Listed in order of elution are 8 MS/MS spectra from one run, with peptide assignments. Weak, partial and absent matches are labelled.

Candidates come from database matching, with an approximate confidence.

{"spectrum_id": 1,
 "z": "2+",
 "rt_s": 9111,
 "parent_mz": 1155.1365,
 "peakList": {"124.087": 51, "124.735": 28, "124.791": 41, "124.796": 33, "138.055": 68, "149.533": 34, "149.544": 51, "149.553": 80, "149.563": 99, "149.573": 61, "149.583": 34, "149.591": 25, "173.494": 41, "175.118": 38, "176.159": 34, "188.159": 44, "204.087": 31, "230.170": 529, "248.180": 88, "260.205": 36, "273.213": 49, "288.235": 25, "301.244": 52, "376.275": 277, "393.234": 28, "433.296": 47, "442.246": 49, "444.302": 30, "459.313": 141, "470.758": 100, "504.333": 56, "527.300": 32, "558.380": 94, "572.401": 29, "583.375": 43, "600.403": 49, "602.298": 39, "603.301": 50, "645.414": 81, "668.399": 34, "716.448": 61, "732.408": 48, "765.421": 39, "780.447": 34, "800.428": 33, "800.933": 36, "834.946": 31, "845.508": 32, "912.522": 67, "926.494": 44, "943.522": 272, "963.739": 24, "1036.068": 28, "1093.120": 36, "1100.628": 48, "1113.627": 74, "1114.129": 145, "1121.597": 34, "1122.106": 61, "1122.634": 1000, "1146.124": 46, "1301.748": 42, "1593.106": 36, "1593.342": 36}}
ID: [+229.1629]-TIRPMDIETIEASVM[+15.9949]K[+229.1629] at M+1 [80%]
Peak annotations: intact tag 230.170, y1+ 376.275, b2+ 444.302, y2-CH4SO+ 459.313, y3-CH4SO+ 558.380, b3-NH3+ 583.375, b3+ 600.403, y4-CH4SO+ 645.414, y5-CH4SO+ 716.448, y5+ 780.447, b12++ 800.428, b12++ isotope 800.933, b13-H2O++ 834.946, b6-NH3+ 926.494, b6+ 943.522, parent-CH4SO++ 1122.634, parent-NH3++ 1146.124, y10-CH4SO+ 1301.748

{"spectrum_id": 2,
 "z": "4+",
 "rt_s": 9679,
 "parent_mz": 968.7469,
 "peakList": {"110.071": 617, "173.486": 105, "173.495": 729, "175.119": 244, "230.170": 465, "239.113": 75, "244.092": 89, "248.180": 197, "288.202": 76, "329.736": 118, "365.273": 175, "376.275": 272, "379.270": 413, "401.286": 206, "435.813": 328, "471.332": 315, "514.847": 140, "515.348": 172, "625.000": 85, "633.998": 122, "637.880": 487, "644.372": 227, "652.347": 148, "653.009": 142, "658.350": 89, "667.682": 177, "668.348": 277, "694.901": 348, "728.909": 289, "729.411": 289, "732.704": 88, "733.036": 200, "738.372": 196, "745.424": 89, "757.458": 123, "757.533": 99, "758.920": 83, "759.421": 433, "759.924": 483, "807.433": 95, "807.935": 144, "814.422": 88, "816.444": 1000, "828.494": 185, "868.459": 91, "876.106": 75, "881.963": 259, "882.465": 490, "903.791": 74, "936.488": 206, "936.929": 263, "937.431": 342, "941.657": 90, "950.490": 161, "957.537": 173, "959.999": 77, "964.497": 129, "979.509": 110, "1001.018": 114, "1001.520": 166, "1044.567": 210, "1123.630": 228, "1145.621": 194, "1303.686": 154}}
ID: [+229.1629]-K[+229.1629]AVLASMDNENMHTPDIGGQGTTSEAIQDIIR at M+1 [98%]
PTMs: a TMT 6/10/11-plex tag on the N-terminus and a TMT 6/10/11-plex tag on K1 | Monoisotopic mass: 3869.9657 Da | Matched intensity: 67%
Peak annotations: imm. H 110.071, y1+ 175.119, intact tag 230.170, int(HT) 239.113, int(NE) 244.092, y2+ 288.202, b2++ 329.736, b3++ 379.270, y3+ 401.286, b4++ 435.813, b5++ 471.332, b6++ 514.847, b6++ isotope 515.348, b13+++ 633.998, b8++ 637.880, y5+ 644.372, y12++ 652.347, b14+++ 667.682, b9++ 694.901, b16+++ 738.372, y6+ 757.458, b3+ 757.533, b10++ 759.421, b10++ isotope 759.924, b11-H2O++ 807.433, b11-NH3++ 807.935, b11++ 816.444, y7+ 828.494, b12++ 881.963, b12++ isotope 882.465, b5+ 941.657, b13++ 950.490, y8+ 957.537, b14++ 1001.018, b14++ isotope 1001.520, y9+ 1044.567, y10+ 1145.621, y12+ 1303.686

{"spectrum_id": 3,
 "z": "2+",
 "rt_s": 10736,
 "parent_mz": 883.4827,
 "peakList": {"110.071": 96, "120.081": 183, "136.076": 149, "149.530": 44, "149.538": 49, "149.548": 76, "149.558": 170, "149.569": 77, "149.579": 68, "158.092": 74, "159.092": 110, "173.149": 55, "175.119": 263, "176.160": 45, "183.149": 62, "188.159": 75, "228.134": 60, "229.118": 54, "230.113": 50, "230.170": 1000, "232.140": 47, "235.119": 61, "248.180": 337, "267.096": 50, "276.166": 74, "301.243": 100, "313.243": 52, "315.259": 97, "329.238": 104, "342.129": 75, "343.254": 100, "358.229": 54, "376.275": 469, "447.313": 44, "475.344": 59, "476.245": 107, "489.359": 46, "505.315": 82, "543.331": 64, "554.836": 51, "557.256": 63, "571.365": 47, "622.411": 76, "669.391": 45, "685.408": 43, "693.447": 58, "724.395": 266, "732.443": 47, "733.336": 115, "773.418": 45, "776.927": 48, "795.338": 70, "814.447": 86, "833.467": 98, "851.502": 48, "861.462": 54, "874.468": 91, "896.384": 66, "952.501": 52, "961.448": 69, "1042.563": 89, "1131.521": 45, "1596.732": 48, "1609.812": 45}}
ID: [+229.1629]-IK[+100.0160]NEIDSTLTFR [90%]
PTMs: a TMT 6/10/11-plex tag on the N-terminus and succinylation on K2 | Monoisotopic mass: 1764.9461 Da | Matched intensity: 37%
Peak annotations: imm. F 120.081, y1-NH3+ 158.092, y1+ 175.119, intact tag 230.170, a1+ 315.259, b1+ 343.254, b2+ 571.365, b3+ 685.408, y6+ 724.395, b4+ 814.447, parent-H2O++ 874.468, y8+ 952.501, b6+ 1042.563

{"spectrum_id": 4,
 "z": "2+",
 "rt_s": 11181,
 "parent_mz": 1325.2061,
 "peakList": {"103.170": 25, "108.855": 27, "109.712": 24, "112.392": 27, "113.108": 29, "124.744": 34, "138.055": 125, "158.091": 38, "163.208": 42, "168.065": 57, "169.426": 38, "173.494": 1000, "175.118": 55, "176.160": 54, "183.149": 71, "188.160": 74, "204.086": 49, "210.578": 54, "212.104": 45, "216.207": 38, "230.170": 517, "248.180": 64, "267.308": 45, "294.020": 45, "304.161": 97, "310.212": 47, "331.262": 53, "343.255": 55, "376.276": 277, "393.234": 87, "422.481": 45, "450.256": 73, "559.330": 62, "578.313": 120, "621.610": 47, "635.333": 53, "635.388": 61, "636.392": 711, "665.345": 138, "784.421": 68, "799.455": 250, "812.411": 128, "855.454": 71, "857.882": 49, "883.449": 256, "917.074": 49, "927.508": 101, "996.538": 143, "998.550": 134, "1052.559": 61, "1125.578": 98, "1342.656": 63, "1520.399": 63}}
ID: [+229.1629]-YGQSFALESEPIVAQYPYK[+229.1629] at M+1 [99%]
PTMs: a TMT 6/10/11-plex tag on the N-terminus and a TMT 6/10/11-plex tag on K19 | Monoisotopic mass: 2647.3940 Da | Matched intensity: 53%
Peak annotations: intact tag 230.170, int(PIV) 310.212, y1+ 376.276, b1+ 393.234, b2+ 450.256, b3+ 578.313, y3+ 636.392, b4+ 665.345, a5+ 784.421, y4+ 799.455, b5+ 812.411, a6+ 855.454, b6+ 883.449, y5+ 927.508, b7+ 996.538, y6+ 998.550, b8+ 1125.578

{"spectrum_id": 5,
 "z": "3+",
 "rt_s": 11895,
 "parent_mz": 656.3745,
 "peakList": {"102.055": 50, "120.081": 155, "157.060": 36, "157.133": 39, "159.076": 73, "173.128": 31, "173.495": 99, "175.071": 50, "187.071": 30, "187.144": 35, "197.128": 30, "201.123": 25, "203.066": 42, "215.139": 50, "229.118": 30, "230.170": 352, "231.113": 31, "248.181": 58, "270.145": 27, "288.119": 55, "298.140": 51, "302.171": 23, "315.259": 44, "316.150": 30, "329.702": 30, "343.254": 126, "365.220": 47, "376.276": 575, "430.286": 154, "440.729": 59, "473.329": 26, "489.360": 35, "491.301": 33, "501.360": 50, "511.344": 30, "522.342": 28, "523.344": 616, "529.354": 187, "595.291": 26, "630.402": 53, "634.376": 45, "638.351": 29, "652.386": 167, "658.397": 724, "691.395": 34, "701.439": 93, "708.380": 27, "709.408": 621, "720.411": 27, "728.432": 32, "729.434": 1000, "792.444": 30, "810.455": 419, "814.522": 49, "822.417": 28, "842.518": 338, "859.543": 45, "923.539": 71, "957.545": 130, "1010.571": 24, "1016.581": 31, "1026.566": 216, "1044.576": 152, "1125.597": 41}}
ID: [+229.1629]-LSVEALN[+0.9840]SLTGEFK[+229.1629] [99%]
PTMs: a TMT 6/10/11-plex tag on the N-terminus, deamidation on N7 and a TMT 6/10/11-plex tag on K14 | Monoisotopic mass: 1966.1029 Da | Matched intensity: 90%
Peak annotations: imm. E 102.055, imm. F 120.081, int(TG) 159.076, int(SL-CO) 173.128, int(N[+0.9840]S-CO) 175.071, int(GE) 187.071, int(LT-CO) 187.144, int(LT-H2O) 197.128, int(SL) 201.123, int(N[+0.9840]S) 203.066, int(LT) 215.139, int(VE) 229.118, intact tag 230.170, int(TGE) 288.119, int(SVE-H2O) 298.140, int(SLT) 302.171, a1+ 315.259, int(SVE) 316.150, b1+ 343.254, y1+ 376.276, b2+ 430.286, a3+ 501.360, b3-H2O+ 511.344, y2+ 523.344, b3+ 529.354, a4+ 630.402, y3-H2O+ 634.376, y3+ 652.386, b4+ 658.397, y4-H2O+ 691.395, a5+ 701.439, y4+ 709.408, b5+ 729.434, y5-H2O+ 792.444, y5+ 810.455, a6+ 814.522, b6+ 842.518, y6+ 923.539, b7+ 957.545, y7+ 1010.571, a8+ 1016.581, b8-H2O+ 1026.566, b8+ 1044.576, y8+ 1125.597

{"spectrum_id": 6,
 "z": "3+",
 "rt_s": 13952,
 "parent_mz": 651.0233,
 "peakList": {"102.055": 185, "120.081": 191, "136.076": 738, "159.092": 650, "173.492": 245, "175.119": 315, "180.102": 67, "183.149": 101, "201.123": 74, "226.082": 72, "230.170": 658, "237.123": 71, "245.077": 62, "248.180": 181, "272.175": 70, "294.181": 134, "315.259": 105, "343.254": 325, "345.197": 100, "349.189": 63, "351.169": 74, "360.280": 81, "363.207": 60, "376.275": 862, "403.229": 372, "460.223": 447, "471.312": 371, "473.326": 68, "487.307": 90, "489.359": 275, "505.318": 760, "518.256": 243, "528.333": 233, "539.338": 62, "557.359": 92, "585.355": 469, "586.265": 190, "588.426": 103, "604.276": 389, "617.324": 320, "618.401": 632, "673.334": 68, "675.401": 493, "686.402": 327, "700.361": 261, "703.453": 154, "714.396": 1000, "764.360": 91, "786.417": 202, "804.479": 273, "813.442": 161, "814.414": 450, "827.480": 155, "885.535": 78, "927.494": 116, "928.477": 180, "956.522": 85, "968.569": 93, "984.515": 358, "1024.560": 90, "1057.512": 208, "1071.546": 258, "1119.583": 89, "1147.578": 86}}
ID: [+229.1629]-DN[+0.9840]GSPILGYWLEK[+229.1629] [99%]
PTMs: a TMT 6/10/11-plex tag on the N-terminus, deamidation on N2 and a TMT 6/10/11-plex tag on K13 | Monoisotopic mass: 1950.0504 Da | Matched intensity: 47%
Peak annotations: imm. E 102.055, imm. Y 136.076, imm. W 159.092, intact tag 230.170, b1+ 345.197, y1+ 376.275, b2+ 460.223, y2-H2O+ 487.307, y2+ 505.318, b4-H2O+ 586.265, b4+ 604.276, y3+ 618.401, a6+ 786.417, y4+ 804.479, b6+ 814.414, b7+ 927.494, a8+ 956.522, b8+ 984.515, y6+ 1024.560, a9+ 1119.583, b9+ 1147.578

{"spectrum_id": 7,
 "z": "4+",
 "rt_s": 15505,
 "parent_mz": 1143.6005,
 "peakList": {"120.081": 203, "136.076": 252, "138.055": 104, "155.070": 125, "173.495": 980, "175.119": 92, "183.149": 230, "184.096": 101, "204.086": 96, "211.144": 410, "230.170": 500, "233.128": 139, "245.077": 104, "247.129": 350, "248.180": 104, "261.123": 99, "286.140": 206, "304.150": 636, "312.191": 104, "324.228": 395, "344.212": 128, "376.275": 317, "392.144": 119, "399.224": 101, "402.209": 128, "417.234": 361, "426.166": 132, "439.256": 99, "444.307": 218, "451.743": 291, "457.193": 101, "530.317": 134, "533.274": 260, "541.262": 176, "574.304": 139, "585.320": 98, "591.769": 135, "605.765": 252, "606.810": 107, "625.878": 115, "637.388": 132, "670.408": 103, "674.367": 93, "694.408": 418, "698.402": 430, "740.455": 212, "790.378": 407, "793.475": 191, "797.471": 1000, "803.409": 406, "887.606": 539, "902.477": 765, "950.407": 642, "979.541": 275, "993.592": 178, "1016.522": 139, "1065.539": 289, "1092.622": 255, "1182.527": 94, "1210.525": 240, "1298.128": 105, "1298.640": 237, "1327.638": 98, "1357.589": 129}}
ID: [+229.1629]-NPSGLVPVLEN[+0.9840]SQGQLIYESAITC[+57.0215]EYLDEAYPGK[+229.1629]K[+229.1629] [55%]; alternatively [+229.1629]-NPSGLVPVLENSQGQLIYESAITC[+57.0215]EYLDEAYPGK[+229.1629]K[+229.1629] at M+1 [15%]; alternatively [+229.1629]-NPSGLVPVLENSQ[+0.9840]GQLIYESAITC[+57.0215]EYLDEAYPGK[+229.1629]K[+229.1629] [10%]; alternatively [+229.1629]-NPSGLVPVLENSQGQ[+0.9840]LIYESAITC[+57.0215]EYLDEAYPGK[+229.1629]K[+229.1629] [10%]
The extra dalton could be deamidation or an isotope peak.
Peak annotations, taking the likeliest candidate: imm. Y 136.076, intact tag 230.170, b1+ 344.212, y1+ 376.275, int(PVLE) 439.256, y4++ 444.307, b4+ 585.320, y7++ 625.878, a5+ 670.408, b5+ 698.402, b6+ 797.471, y4+ 887.606, b8+ 993.592, y13++ 1016.522

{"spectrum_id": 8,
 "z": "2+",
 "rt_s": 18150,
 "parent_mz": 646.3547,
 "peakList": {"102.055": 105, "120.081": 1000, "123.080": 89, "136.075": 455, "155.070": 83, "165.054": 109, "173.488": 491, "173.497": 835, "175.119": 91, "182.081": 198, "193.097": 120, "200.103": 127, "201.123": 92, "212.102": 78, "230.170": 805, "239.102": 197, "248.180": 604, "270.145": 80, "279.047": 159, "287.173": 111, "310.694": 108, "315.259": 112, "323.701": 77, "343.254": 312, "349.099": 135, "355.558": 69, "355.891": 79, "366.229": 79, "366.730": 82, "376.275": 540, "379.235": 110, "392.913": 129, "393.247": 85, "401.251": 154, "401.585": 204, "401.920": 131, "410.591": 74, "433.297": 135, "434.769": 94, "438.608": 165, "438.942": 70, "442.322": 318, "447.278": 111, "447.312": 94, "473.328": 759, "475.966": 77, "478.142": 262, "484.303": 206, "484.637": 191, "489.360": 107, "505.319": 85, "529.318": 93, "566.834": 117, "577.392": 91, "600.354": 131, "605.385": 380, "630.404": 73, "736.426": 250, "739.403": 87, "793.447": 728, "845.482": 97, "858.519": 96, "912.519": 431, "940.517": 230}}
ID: [+229.1629]-LVYMGFLGY [90%]
PTMs: a TMT 6/10/11-plex tag on the N-terminus | Monoisotopic mass: 1290.6885 Da | Matched intensity: 40% | Specificity: one end was not made by the enzyme
Peak annotations: imm. F 120.081, imm. Y 136.075, y1+ 182.081, intact tag 230.170, y2+ 239.102, a1+ 315.259, b1+ 343.254, b2+ 442.322, a3+ 577.392, b3+ 605.385, b4+ 736.426, b5+ 793.447, a6+ 912.519, b6+ 940.517

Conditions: The sample comes from Sus scrofa domesticus. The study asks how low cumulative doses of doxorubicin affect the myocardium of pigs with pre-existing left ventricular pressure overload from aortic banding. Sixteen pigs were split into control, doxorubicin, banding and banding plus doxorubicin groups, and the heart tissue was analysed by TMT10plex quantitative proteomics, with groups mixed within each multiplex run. Sample conditions: strain: Large White; material: myocardial tissue. The proteins underwent trypsin digestion. Instrument and fragmentation method: Orbitrap Fusion, HCD.